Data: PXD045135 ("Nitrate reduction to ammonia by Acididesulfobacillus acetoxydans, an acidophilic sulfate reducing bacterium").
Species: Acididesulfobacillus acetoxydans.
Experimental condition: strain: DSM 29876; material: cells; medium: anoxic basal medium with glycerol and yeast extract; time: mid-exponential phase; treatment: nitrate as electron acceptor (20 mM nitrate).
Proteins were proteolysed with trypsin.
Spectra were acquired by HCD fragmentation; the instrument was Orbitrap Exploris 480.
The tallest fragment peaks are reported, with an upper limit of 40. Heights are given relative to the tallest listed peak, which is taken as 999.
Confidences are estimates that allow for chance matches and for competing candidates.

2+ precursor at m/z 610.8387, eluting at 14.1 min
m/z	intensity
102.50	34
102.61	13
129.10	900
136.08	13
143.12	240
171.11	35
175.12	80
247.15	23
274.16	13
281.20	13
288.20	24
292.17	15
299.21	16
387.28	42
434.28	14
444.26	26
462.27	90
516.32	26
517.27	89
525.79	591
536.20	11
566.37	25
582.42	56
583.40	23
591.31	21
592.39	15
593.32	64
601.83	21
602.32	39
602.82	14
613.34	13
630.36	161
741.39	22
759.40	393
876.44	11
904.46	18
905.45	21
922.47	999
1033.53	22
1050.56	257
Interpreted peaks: 175.12 = y1 +R; 288.20 = y2 +I; 387.28 = y3 +V; 516.32 = y4 +E; 630.36 = y5 +N; 759.40 = y6 +E; 922.47 = y7 +Y; 1050.56 = y8 +K; 525.79 = y8++; 171.11 = b2 +GI; 299.21 = b3 +K; 462.27 = b4 +Y; 591.31 = b5 +E; 613.34 = y5-NH3; 741.39 = y6-H2O; 904.46 = y7-H2O; 905.45 = y7-NH3; 1033.53 = y8-NH3; 517.27 = y8-NH3++; 281.20 = b3-H2O; 444.26 = b4-H2O; 143.12 = a2; 434.28 = a4; 601.83 = parent-H2O++; 602.32 = parent-NH3++; 292.17 = internal KY; 536.20 = internal YENE; 136.08 = imm. Y
Proposed sequence: GIKYENEVIR
Conf.: 0.99
Mods: none; Formula: C54H89N15O17; Error: +5.5 ppm; Matched intensity: 74%; Backbone bonds with an ion: 8 of 9; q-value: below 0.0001; Neutral mass: 1219.663 Da; Residues the ladder does not order: G1-I2